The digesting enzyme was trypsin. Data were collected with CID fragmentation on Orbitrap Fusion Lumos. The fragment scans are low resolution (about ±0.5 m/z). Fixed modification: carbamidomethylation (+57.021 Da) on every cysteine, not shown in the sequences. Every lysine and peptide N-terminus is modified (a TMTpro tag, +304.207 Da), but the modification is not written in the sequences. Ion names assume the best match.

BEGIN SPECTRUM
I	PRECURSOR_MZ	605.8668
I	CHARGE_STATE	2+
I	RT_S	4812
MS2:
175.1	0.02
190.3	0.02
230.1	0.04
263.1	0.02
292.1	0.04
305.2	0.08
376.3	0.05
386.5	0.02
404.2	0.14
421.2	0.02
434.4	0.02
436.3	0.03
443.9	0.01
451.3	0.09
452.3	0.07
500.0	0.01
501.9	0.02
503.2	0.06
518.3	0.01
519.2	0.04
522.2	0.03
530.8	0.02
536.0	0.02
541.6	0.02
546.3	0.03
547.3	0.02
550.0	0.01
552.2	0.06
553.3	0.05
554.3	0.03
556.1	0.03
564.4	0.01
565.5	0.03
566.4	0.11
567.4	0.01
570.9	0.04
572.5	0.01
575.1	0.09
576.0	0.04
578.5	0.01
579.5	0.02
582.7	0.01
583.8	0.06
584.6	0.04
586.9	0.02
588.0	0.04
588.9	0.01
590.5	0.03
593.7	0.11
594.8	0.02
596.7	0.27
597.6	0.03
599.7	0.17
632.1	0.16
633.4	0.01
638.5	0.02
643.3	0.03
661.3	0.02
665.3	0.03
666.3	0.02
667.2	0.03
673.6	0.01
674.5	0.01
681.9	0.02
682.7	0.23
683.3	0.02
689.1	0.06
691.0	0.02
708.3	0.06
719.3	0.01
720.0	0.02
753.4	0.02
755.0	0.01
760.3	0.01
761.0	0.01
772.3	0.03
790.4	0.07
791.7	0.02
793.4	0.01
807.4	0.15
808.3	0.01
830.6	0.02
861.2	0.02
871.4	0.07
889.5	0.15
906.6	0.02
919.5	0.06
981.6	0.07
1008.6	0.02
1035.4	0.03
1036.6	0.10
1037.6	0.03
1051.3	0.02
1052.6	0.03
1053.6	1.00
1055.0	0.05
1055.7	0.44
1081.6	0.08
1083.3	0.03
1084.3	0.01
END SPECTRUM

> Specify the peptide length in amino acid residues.
Length: 7 residues.

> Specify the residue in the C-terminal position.
It is arginine (R).

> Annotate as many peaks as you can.
mz,ion
305.2,y2-NH3
376.3,a1
503.2,b2
522.2,y4
596.7,prec-H2O++
661.3,a3
708.3,y5
790.4,b4
807.4,y6
808.3,y6 isotope
871.4,b5-H2O
889.5,b5
1036.6,b6
1037.6,b6 isotope

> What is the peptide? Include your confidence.
VVWTVFR, probability 98%

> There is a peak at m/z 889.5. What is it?
m/z 889.5 is identified as b5, representing the first 5 residues (VVWTV), charge 1+.

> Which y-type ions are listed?
y4, y5 and y6.

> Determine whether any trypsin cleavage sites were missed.
No.